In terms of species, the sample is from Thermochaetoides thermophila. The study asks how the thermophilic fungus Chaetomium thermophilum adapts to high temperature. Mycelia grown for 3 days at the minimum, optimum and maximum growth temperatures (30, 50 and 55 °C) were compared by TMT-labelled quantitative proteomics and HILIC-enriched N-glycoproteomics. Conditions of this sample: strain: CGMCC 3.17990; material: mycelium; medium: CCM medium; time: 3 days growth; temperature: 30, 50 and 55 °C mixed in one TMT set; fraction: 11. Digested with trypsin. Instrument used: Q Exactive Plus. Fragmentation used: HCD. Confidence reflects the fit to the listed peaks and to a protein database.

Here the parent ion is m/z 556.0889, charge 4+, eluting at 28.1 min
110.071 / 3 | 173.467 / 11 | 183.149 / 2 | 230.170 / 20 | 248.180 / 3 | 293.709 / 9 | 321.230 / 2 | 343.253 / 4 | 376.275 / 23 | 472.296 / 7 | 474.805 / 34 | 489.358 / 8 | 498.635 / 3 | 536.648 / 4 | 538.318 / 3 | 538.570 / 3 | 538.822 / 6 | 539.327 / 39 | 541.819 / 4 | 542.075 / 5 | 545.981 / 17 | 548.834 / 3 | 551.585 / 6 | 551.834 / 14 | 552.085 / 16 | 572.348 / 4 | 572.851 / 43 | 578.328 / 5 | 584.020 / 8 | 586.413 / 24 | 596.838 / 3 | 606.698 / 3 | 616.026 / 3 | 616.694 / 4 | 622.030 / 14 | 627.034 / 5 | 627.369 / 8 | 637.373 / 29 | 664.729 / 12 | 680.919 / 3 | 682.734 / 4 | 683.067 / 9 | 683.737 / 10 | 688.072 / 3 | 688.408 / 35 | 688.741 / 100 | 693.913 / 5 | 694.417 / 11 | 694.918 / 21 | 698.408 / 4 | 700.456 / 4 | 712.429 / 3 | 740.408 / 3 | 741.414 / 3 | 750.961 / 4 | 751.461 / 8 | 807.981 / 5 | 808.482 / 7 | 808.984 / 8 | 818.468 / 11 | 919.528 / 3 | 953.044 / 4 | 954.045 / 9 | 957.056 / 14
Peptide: no peptide assigned